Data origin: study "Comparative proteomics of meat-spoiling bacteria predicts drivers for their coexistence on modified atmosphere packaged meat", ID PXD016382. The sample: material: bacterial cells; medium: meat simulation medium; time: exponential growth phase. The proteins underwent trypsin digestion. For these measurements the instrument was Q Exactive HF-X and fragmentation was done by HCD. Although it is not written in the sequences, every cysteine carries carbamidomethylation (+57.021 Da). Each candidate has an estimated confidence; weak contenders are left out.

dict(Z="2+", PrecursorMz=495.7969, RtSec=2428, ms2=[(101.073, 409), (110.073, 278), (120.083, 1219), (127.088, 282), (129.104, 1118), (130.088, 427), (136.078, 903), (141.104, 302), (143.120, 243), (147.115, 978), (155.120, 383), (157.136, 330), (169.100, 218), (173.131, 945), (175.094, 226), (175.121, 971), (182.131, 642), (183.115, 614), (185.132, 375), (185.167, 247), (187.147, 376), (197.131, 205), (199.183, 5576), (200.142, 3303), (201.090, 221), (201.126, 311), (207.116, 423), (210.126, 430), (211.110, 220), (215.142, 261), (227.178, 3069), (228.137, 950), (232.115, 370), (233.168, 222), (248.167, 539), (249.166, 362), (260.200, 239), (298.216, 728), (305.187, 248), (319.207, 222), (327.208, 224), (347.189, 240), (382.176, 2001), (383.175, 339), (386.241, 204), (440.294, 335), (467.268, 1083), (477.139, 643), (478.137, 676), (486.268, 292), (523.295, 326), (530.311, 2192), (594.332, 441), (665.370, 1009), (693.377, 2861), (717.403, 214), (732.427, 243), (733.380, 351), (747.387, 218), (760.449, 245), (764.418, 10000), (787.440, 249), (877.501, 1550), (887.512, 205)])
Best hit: ILAYGNAIR
P(correct): 99%
Close rivals: none
Chemical formula: C45H75N13O12
Intensity explained: 52%
Cleavages seen: 5 of 8
Source protein: GDSL-type esterase/lipase family protein (RAK27_09935, A0AAW9JQN1)
Order not fixed by the main ion series: G5-I8
Annotation: 175.121 -> y1+, 530.311 -> y5+, 693.377 -> y6+, 347.189 -> y6++, 764.418 -> y7+, 877.501 -> y8+, 227.178 -> b2+, 298.216 -> b3+, 747.387 -> y7-NH3+, 199.183 -> a2+, 157.136 -> internal LA-CO, 185.132 -> internal LA, 136.078 -> Y immonium
Probable co-eluting peptide: NIVAAGFATK/2 at m/z 496.29, with 147.115 -> y1+, 228.137 -> b2+, 327.208 -> b3+, 523.295 -> y5+, 594.332 -> y6+, 665.370 -> y7+